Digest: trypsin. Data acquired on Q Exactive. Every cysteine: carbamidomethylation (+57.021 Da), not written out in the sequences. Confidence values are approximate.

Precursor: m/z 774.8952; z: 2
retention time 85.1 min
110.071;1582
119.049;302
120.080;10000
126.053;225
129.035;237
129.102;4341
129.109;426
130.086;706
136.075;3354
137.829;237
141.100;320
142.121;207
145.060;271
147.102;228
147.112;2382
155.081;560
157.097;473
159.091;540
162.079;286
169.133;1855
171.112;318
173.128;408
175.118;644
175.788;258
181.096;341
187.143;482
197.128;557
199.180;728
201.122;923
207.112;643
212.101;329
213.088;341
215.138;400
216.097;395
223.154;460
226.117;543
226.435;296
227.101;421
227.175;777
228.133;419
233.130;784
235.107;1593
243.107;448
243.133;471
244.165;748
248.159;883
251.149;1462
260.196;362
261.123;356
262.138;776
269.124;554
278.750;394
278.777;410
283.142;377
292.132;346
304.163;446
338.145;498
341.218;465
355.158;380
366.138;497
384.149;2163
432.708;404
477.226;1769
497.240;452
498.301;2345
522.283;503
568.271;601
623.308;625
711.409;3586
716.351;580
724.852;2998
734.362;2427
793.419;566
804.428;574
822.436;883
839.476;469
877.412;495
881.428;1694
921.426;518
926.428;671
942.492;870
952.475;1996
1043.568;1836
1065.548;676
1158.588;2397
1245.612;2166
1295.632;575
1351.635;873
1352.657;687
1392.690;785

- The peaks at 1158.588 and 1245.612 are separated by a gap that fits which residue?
  Observed difference: 87.024. Matching residue: serine (S). Residue mass: 87.032.

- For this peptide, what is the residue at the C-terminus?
  Lysine [K].

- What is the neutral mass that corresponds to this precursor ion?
  1547.776 Da, i.e. (m/z − 1.00728) × 2.

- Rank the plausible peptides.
  - GVFSN(deam)GFQGGVHLTK | 0.99

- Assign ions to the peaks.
  120.080 immonium F; 129.102 a2+; 711.409 y7+; 1158.588 y11+; 147.112 y1+; 498.301 y4+; 1245.612 y12+; 1043.568 y10+; 235.107 internal-FS; 110.071 immonium H; 251.149 internal-HL; 248.159 y2+; 822.436 y8-NH3+; 1392.690 y13+; 130.086 y1-NH3+; 207.112 internal-FS-CO; 623.308 y12++; 197.128 internal-LT-H2O; 522.283 y10++; 187.143 internal-LT-CO; 157.097 b2+; 839.476 y8+; 223.154 internal-HL-CO; 243.107 internal-QGG; 304.163 b3+; 215.138 internal-LT